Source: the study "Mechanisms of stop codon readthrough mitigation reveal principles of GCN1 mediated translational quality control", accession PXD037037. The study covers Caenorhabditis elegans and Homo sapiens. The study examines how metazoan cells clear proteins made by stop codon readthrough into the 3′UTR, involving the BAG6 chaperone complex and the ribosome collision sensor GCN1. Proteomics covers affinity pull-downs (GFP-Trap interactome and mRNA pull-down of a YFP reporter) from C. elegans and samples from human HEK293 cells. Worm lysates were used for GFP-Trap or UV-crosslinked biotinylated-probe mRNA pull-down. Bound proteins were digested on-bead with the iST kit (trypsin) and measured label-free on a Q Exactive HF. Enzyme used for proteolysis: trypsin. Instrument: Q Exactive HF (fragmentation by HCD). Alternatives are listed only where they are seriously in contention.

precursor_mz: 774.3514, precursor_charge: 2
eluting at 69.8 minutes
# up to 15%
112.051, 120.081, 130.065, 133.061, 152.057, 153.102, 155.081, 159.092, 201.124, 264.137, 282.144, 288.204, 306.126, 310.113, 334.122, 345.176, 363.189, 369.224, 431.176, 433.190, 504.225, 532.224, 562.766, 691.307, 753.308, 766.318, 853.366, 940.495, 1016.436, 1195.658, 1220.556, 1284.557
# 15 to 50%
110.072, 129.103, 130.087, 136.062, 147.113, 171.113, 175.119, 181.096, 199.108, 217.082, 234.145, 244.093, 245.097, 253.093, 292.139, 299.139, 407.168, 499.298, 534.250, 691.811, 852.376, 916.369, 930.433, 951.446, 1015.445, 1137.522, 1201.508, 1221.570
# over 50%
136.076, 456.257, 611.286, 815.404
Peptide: YYPGHDPFDSPPR [very strong]
Modified residues: none; Chemical formula: C72H94N18O21; Calculated mass: 1546.6841 Da; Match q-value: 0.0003; Protein: MARVEL domain-containing protein (CELE_F17H10.2, Q19531); Protein positions: 14-26; Precursor neutral mass: 1546.688 Da
Peak assignments: 110.072: imm. H, 120.081: imm. F, 136.076: imm. Y, 175.119: y(1), 282.144: SPP internal, 292.139: PGH internal, 299.139: a(2), 310.113: GHD internal, 369.224: y(3), 407.168: PGHD internal, 456.257: y(4), 534.250: y(9)++, 611.286: y(11)++, 815.404: y(7), 930.433: y(8), 1221.570: y(11)
Apparently also in the isolation window: TPM(+15.99)WVYNM(+15.99)EESK/2 at m/z 773.83, with 147.113: y(1), 199.108: b(2), 234.145: y(2), 363.189: y(3), 532.224: b(4), 753.308: y(6), 916.369: y(7), 1015.445: y(8)